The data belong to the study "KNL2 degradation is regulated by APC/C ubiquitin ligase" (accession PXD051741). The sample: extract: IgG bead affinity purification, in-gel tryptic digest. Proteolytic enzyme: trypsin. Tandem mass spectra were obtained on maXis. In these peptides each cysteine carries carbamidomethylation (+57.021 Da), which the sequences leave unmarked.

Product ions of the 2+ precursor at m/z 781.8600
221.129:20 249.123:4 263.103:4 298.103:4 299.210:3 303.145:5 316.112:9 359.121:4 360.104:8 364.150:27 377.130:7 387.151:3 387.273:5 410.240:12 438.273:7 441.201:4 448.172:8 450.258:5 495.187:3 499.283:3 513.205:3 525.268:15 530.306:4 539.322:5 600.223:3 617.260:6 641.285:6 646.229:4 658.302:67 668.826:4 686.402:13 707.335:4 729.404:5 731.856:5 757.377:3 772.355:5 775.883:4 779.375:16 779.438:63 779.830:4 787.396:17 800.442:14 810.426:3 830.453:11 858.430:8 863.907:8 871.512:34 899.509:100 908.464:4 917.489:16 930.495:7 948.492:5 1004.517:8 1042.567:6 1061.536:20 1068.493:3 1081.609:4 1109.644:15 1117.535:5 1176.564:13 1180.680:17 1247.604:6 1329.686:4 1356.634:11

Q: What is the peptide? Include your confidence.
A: DAEADGSSGSPMALVR, 0.99

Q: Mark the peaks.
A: 298.103 = b(3)-H2O, 316.112 = b(3), 387.151 = b(4), 387.273 = y(3), 646.229 = b(7), 686.402 = y(6), 830.453 = y(8), 917.489 = y(9), 1004.517 = y(10), 1061.536 = y(11), 1176.564 = y(12), 1247.604 = y(13)

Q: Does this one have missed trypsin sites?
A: No site was missed.